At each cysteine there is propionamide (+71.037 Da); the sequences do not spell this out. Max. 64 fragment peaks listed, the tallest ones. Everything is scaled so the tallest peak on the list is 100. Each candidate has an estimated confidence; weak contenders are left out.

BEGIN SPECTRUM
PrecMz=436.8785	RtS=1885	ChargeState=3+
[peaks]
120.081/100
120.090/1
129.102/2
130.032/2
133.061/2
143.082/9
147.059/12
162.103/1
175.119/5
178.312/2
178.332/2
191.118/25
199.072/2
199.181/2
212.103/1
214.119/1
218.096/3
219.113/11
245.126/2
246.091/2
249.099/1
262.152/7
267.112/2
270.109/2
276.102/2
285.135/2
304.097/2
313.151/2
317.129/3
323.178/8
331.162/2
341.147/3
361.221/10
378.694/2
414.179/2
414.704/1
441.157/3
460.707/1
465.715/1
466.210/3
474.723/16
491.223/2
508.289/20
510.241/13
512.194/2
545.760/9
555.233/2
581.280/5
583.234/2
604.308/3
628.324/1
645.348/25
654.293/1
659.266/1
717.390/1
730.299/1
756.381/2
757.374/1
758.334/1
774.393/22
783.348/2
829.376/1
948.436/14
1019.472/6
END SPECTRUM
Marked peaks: 175.12: y(1) +R; 262.15: y(2) +S; 361.22: y(3) +V; 508.29: y(4) +F; 645.35: y(5) +H; 323.18: y(5)(2+); 774.39: y(6) +E; 948.44: y(7) +C; 474.72: y(7)(2+); 1019.47: y(8) +A; 510.24: y(8)(2+); 545.76: y(9)(2+) +A; 581.28: y(10)(2+) +A; 219.11: b(2) +FA; 245.13: y(2)-NH3; 628.32: y(5)-NH3; 756.38: y(6)-H2O; 378.69: y(6)-H2O(2+); 465.72: y(7)-H2O(2+); 466.21: y(7)-NH3(2+); 191.12: a(2); 143.08: int. AA; 214.12: int. AAA; 218.10: int. AC-CO; 246.09: int. AC; 249.10: int. EH-H2O; 267.11: int. EH; 276.10: int. CE-CO; 285.14: int. HF; 304.10: int. CE; 317.13: int. AAC; 414.18: int. EHF; 441.16: int. CEH; 512.19: int. ACEH; 120.08: imm(F)
ID: FAAACEHFVSR, probability 99%
Formula: C58H85N17O16S | Calculated mass: 1307.6081 Da | Intensity explained: 85% | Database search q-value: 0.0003 | Measured neutral mass: 1307.614 Da

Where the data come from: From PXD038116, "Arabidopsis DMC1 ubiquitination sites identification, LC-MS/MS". In vitro ubiquitinated recombinant DMC1 reduced with DTT, alkylated with acrylamide, FASP trypsin digestion; nanoLC (EASY-nLC 1200, C18) on Orbitrap Fusion Lumos, data-dependent HCD MS/MS. The digestion used trypsin. Acquired on Orbitrap Fusion Lumos.